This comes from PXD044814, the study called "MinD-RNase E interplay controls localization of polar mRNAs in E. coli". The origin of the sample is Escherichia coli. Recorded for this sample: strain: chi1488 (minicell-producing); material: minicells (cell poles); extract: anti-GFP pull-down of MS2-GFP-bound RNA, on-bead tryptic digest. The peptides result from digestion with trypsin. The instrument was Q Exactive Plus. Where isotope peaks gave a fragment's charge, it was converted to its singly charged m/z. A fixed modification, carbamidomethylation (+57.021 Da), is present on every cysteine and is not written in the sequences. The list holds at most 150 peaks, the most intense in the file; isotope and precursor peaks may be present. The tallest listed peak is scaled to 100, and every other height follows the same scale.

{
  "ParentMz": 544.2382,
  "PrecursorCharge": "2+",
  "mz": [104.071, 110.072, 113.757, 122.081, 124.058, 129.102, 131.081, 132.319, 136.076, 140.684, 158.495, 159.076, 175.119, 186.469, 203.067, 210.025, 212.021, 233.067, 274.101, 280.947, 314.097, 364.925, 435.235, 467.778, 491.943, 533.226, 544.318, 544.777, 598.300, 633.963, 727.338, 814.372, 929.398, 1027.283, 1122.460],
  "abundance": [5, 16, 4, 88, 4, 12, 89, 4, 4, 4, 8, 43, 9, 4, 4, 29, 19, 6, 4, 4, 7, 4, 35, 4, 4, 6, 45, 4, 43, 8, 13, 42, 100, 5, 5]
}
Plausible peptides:
* SADSEYPYR (confident)
Modified residues: none
Formula: C47H66N12O18
Calculated mass: 1086.4618 Da
Precursor error: +0.0 ppm
Matched intensity: 57%
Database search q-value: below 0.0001
Measured neutral mass: 1086.462 Da
Order not fixed by the main ion series: S1-A2, P7-Y8
Peak identities: [(131.081, "a2"), (136.076, "Imm-Y"), (159.076, "b2"), (175.119, "y1"), (203.067, "DS internal"), (274.101, "b3"), (435.235, "y3"), (598.300, "y4"), (727.338, "y5"), (814.372, "y6"), (929.398, "y7")]